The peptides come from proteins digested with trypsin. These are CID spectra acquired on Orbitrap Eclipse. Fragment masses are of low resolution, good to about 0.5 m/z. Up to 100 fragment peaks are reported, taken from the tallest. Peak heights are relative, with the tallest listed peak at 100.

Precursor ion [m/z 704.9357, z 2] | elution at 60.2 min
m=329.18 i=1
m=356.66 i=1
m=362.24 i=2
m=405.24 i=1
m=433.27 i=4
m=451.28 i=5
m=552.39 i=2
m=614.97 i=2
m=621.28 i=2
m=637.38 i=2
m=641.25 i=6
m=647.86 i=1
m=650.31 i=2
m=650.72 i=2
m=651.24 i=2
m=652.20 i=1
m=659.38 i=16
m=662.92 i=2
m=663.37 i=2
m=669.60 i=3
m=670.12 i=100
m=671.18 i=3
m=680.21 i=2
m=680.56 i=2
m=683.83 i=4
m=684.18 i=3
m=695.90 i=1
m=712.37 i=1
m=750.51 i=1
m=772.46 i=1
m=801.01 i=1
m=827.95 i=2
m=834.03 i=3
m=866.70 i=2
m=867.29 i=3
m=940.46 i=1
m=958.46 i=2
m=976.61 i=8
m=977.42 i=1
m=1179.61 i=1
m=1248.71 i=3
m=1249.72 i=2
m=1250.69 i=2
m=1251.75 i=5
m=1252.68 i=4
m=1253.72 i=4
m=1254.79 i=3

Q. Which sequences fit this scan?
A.
1. [+304.2071]-GAPELSVK[+304.2071], firm, 99%

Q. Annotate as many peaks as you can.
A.
659.38,b4
976.61,y6
641.25,b4-H2O
451.28,y1
637.38,y3
772.46,b5
977.42,y6 13C

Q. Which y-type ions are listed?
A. y1, y3 and y6.